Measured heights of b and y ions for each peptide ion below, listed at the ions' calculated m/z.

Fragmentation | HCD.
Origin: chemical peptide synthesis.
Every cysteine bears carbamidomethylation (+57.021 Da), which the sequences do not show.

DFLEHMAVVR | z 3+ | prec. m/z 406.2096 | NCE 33
1. (175.119, 406) [y1]
2. (263.103, 82) [b2]
3. (274.187, 114) [y2]
4. (288.170, 29) [y5^2]
5. (356.700, 499) [y6^2]
6. (373.256, 170) [y3]
7. (421.221, 59) [y7^2]
8. (444.293, 637) [y4]
9. (477.763, 53) [y8^2]
10. (575.333, 999) [y5]
11. (712.392, 268) [y6]
12. (841.435, 84) [y7]

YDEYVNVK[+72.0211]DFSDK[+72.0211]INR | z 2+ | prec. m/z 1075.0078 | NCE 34
1. (175.119, 245) [y1]
2. (279.098, 768) [b2]
3. (289.162, 178) [y2]
4. (402.246, 113) [y3]
5. (408.140, 999) [b3]
6. (571.203, 175) [b4]
7. (602.362, 689) [y4]
8. (670.272, 49) [b5]
9. (717.389, 107) [y5]
10. (784.315, 24) [b6]
11. (804.421, 241) [y6]
12. (883.383, 42) [b7]
13. (951.489, 672) [y7]
14. (1066.516, 555) [y8]
15. (1266.632, 854) [y9]
16. (1365.701, 270) [y10]
17. (1479.744, 633) [y11]
18. (1578.812, 216) [y12]
19. (1741.875, 33) [y13]

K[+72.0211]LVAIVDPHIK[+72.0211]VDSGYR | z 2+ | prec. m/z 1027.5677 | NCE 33
1. (175.119, 50) [y1]
2. (314.207, 250) [b2]
3. (395.204, 16) [y3]
4. (413.276, 328) [b3]
5. (482.236, 245) [y4]
6. (484.313, 198) [b4]
7. (573.799, 45) [y9^2]
8. (597.263, 61) [y5]
9. (597.397, 59) [b5]
10. (622.325, 181) [y10^2]
11. (679.839, 11) [y11^2]
12. (696.331, 55) [y6]
13. (696.465, 11) [b6]
14. (785.915, 20) [y13^2]
15. (811.492, 18) [b7]
16. (821.433, 39) [y14^2]
17. (870.968, 38) [y15^2]
18. (896.447, 144) [y7]
19. (927.510, 12) [y16^2]
20. (1009.531, 95) [y8]
21. (1045.604, 21) [b9]
22. (1146.590, 37) [y9]
23. (1158.688, 15) [b10]
24. (1243.643, 999) [y10]
25. (1358.670, 206) [y11]
26. (1457.738, 229) [y12]
27. (1570.822, 79) [y13]
28. (1572.900, 13) [b13]
29. (1641.859, 106) [y14]
30. (1740.928, 42) [y15]

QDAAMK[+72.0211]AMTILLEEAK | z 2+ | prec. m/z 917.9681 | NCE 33
1. (147.113, 685) [y1]
2. (218.150, 545) [y2]
3. (347.193, 556) [y3]
4. (476.235, 881) [y4]
5. (517.208, 206) [b5]
6. (589.319, 710) [y5]
7. (702.403, 999) [y6]
8. (815.487, 360) [y7]
9. (916.535, 584) [y8]

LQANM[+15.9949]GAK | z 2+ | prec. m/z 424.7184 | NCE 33
1. (147.113, 999) [y1]
2. (218.150, 276) [y2]
3. (242.150, 330) [b2]
4. (275.171, 593) [y3]
5. (313.187, 147) [b3]
6. (427.230, 377) [b4]

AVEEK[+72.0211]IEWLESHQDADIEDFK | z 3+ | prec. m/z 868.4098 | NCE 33
1. (147.113, 303) [y1]
2. (171.113, 672) [b2]
3. (294.181, 999) [y2]
4. (300.155, 179) [b3]
5. (409.208, 239) [y3]
6. (538.251, 238) [y4]
7. (609.275, 138) [y10^2]
8. (629.314, 121) [b5]
9. (651.335, 267) [y5]
10. (652.791, 177) [y11^2]
11. (717.313, 126) [y12^2]
12. (742.398, 42) [b6]
13. (766.362, 121) [y6]
14. (773.855, 207) [y13^2]
15. (837.399, 175) [y7]
16. (866.894, 359) [y14^2]
17. (931.416, 410) [y15^2]
18. (952.426, 250) [y8]
19. (987.958, 344) [y16^2]
20. (1080.484, 246) [y9]
21. (1088.016, 106) [y17^2]
22. (1152.537, 95) [y18^2]
23. (1217.058, 103) [y19^2]
24. (1217.543, 365) [y10]
25. (1304.575, 330) [y11]
26. (1433.618, 298) [y12]
27. (1546.702, 150) [y13]
28. (1732.781, 95) [y14]
29. (1861.824, 49) [y15]

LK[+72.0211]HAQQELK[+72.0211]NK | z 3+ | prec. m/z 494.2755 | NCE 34
1. (147.113, 377) [y1]
2. (226.137, 58) [b3^2]
3. (261.156, 822) [y2]
4. (287.682, 36) [y4^2]
5. (314.207, 318) [b2]
6. (325.685, 467) [b5^2]
7. (389.714, 112) [b6^2]
8. (416.232, 78) [y6^2]
9. (451.266, 799) [b3]
10. (454.235, 82) [b7^2]
11. (461.272, 999) [y3]
12. (522.303, 347) [b4]
13. (574.356, 798) [y4]
14. (584.309, 85) [y9^2]
15. (650.362, 423) [b5]
16. (684.367, 140) [y10^2]
17. (703.398, 450) [y5]
18. (778.421, 128) [b6]
19. (831.457, 202) [y6]
20. (907.463, 255) [b7]
21. (1020.547, 94) [b8]
22. (1030.553, 110) [y8]

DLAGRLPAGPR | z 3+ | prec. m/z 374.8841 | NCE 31
1. (165.100, 1) [y3^2]
2. (175.119, 384) [y1]
3. (229.118, 140) [b2]
4. (249.145, 65) [y5^2]
5. (272.172, 28) [y2]
6. (329.193, 51) [y3]
7. (357.177, 436) [b4]
8. (383.738, 9) [y7^2]
9. (400.230, 43) [y4]
10. (412.248, 213) [y8^2]
11. (447.767, 999) [y9^2]
12. (497.283, 87) [y5]
13. (504.309, 61) [y10^2]
14. (513.278, 7) [b5]
15. (610.367, 24) [y6]
16. (626.362, 11) [b6]

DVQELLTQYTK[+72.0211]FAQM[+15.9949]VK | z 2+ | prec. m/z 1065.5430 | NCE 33
1. (147.113, 285) [y1]
2. (215.103, 189) [b2]
3. (246.181, 69) [y2]
4. (343.161, 611) [b3]
5. (393.217, 293) [y3]
6. (472.204, 999) [b4]
7. (521.275, 120) [y4]
8. (585.288, 390) [b5]
9. (592.312, 372) [y5]
10. (698.372, 132) [b6]
11. (739.381, 334) [y6]
12. (799.420, 102) [b7]
13. (939.497, 276) [y7]
14. (1040.544, 229) [y8]
15. (1203.608, 338) [y9]
16. (1331.666, 144) [y10]
17. (1432.714, 382) [y11]
18. (1545.798, 181) [y12]
19. (1658.882, 76) [y13]
20. (1787.925, 61) [y14]

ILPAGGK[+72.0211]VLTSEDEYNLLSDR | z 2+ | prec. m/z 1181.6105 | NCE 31
1. (175.119, 427) [y1]
2. (227.175, 235) [b2]
3. (290.146, 135) [y2]
4. (324.228, 116) [b3]
5. (377.178, 193) [y3]
6. (452.287, 9) [b5]
7. (490.262, 258) [y4]
8. (509.308, 43) [b6]
9. (603.346, 116) [y5]
10. (627.286, 47) [y10^2]
11. (677.367, 46) [b13^2]
12. (709.424, 138) [b7]
13. (717.389, 71) [y6]
14. (777.868, 8) [y13^2]
15. (808.493, 197) [b8]
16. (880.441, 107) [b16^2]
17. (880.452, 107) [y7]
18. (921.577, 53) [b9]
19. (955.971, 15) [y16^2]
20. (984.481, 26) [y17^2]
21. (1009.495, 98) [y8]
22. (1020.000, 22) [y18^2]
23. (1022.624, 12) [b10]
24. (1068.526, 999) [y19^2]
25. (1094.555, 12) [b20^2]
26. (1124.522, 130) [y9]
27. (1125.068, 32) [y20^2]
28. (1253.564, 182) [y10]
29. (1340.596, 140) [y11]
30. (1353.726, 12) [b13]
31. (1441.644, 421) [y12]
32. (1554.728, 442) [y13]
33. (1645.832, 8) [b15]
34. (1653.797, 183) [y14]
35. (1759.875, 28) [b16]
36. (1910.934, 42) [y16]
37. (1967.956, 11) [y17]

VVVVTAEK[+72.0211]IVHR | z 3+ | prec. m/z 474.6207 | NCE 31
1. (156.593, 5) [y2^2]
2. (175.119, 324) [y1]
3. (199.144, 999) [b2]
4. (206.127, 8) [y3^2]
5. (298.213, 95) [b3]
6. (312.178, 297) [y2]
7. (362.727, 27) [y5^2]
8. (397.281, 11) [b4]
9. (411.246, 194) [y3]
10. (427.248, 51) [y6^2]
11. (462.767, 182) [y7^2]
12. (513.291, 484) [y8^2]
13. (524.330, 179) [y4]
14. (562.825, 299) [y9^2]
15. (569.366, 4) [b6]
16. (612.359, 368) [y10^2]
17. (661.893, 29) [y11^2]
18. (724.446, 150) [y5]
19. (853.489, 187) [y6]
20. (898.524, 1) [b8]
21. (924.526, 201) [y7]
22. (1025.574, 416) [y8]
23. (1124.642, 40) [y9]

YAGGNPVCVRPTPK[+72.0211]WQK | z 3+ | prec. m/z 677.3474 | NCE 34
1. (138.089, 114) [y2^2]
2. (147.113, 679) [y1]
3. (235.108, 999) [b2]
4. (275.171, 404) [y2]
5. (292.129, 183) [b3]
6. (331.187, 121) [y4^2]
7. (349.151, 120) [b4]
8. (461.251, 545) [y3]
9. (463.194, 256) [b5]
10. (661.367, 558) [y4]
11. (758.420, 390) [y5]
12. (869.956, 232) [y14^2]
13. (898.467, 277) [y15^2]
14. (956.520, 214) [y7]
15. (1074.515, 188) [b10]
16. (1112.621, 257) [y8]

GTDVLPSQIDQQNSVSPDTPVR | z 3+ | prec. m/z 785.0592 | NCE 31
1. (159.076, 151) [b2]
2. (175.119, 262) [y1]
3. (186.124, 44) [y3^2]
4. (274.103, 559) [b3]
5. (274.187, 32) [y2]
6. (342.687, 75) [y6^2]
7. (371.240, 261) [y3]
8. (373.172, 683) [b4]
9. (386.203, 208) [y7^2]
10. (472.288, 678) [y4]
11. (479.254, 21) [y9^2]
12. (486.256, 442) [b5]
13. (587.315, 152) [y5]
14. (600.304, 10) [y11^2]
15. (670.341, 141) [b7]
16. (684.367, 672) [y6]
17. (721.847, 25) [y13^2]
18. (771.400, 999) [y7]
19. (842.418, 25) [y15^2]
20. (870.468, 238) [y8]
21. (934.461, 269) [y17^2]
22. (957.500, 164) [y9]
23. (991.003, 104) [y18^2]
24. (1026.510, 44) [b10]
25. (1071.543, 234) [y10]
26. (1154.569, 12) [b11]
27. (1199.601, 167) [y11]
28. (1327.660, 134) [y12]
29. (1442.687, 61) [y13]

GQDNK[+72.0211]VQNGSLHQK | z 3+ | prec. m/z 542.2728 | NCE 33
1. (147.113, 440) [y1]
2. (186.087, 857) [b2]
3. (275.171, 346) [y2]
4. (412.230, 595) [y3]
5. (415.157, 180) [b4]
6. (525.314, 215) [y4]
7. (612.346, 238) [y5]
8. (615.273, 438) [b5]
9. (669.368, 675) [y6]
10. (714.342, 215) [b6]
11. (720.365, 227) [y12^2]
12. (783.411, 999) [y7]
13. (911.469, 648) [y8]
14. (1010.538, 615) [y9]